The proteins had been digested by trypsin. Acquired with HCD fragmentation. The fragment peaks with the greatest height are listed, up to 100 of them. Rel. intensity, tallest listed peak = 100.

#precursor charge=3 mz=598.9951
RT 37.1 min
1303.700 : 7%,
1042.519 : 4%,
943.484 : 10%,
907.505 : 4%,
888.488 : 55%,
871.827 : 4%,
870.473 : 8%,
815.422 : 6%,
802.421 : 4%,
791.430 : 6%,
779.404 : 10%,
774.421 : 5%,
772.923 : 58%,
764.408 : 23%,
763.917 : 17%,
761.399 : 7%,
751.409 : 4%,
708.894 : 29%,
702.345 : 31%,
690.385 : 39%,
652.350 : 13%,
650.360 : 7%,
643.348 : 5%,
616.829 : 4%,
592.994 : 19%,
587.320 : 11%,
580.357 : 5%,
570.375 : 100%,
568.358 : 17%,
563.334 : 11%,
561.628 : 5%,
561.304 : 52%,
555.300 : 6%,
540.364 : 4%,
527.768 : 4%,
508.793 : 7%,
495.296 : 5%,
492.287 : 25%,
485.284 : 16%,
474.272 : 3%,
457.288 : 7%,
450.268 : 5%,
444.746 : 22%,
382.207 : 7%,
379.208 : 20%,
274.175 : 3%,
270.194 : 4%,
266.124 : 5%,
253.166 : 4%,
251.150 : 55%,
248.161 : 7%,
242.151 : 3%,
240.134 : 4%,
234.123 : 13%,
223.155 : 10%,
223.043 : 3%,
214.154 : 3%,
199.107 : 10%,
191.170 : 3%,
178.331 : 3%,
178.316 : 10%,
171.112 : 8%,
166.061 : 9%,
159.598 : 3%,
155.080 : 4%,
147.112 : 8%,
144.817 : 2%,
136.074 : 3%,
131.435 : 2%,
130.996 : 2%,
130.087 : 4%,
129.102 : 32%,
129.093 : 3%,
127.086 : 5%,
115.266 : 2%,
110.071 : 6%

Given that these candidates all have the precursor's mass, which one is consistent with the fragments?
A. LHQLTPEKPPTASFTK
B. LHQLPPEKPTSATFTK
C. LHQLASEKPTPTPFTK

Select C (LHQLASEKPTPTPFTK).

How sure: 0.99
What each peak is: 772.923 [y14++]; 888.488 [y8+]; 251.150 [b2+]; 561.304 [y15+++]; 690.385 [y6+]; 129.102 [y1-H2O+]; 708.894 [y13++]; 492.287 [b4+]; 764.408 [y14-NH3++]; 444.746 [y8++]; 379.208 [b3+]; 592.994 [prec-H2O+++]; 763.917 [y14-H2O++]; 652.350 [b12++]; 563.334 [b5+]; 223.155 [a2+]; 779.404 [b7+]; 199.107 [int(PT)]; 147.112 [y1+]; 171.112 [int(PT-CO)]; 870.473 [y8-H2O+]; 248.161 [y2+]; 650.360 [b6+]; 761.399 [b7-H2O+]; 1303.700 [b12+]; 508.793 [y9++]; 110.071 [Imm-H]; 791.430 [y7+]; 266.124 [int(HQ)]; 774.421 [b14++]; 643.348 [b12-H2O++]; 907.505 [b8+]; 616.829 [y11++]; 751.409 [a7+]; 130.087 [y1-NH3+]; 474.272 [y4-H2O+]; 242.151 [int(QL)]; 214.154 [int(QL-CO)]